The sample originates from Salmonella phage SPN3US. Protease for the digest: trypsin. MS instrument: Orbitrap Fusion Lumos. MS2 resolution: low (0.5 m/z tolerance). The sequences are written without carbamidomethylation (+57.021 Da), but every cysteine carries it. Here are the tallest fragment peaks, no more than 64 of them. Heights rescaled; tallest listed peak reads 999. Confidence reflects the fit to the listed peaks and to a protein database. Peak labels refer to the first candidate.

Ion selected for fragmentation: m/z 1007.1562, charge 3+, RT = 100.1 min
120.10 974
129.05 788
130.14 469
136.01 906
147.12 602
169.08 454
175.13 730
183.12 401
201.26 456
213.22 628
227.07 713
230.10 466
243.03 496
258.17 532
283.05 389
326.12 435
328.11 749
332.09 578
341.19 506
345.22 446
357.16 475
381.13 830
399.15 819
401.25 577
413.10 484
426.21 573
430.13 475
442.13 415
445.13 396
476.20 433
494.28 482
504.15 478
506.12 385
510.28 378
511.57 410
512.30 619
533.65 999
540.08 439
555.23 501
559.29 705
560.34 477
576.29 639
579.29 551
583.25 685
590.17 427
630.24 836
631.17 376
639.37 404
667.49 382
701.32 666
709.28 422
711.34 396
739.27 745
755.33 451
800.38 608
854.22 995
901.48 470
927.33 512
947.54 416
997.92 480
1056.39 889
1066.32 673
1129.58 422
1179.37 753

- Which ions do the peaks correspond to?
  147.12 y1 +K, 381.13 y3 +FS, 494.28 y4 +I, 709.28 y6 +SQ, 927.33 y8 +FA, 1056.39 y9 +E, 755.33 y13^2, 399.15 b3 +TCH, 583.25 b5 +IA, 739.27 b7 +GV, 854.22 b8 +D, 1066.32 b10 +PD, 1179.37 b11 +L, 129.05 y1-H2O, 120.10 imm(F)

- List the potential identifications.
  #1 TCHIAGVDPDLVMTPENIEFASQIFSK (0.99)

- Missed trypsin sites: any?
  No site was missed.

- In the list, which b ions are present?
  b3, b5, b7, b8, b10 and b11.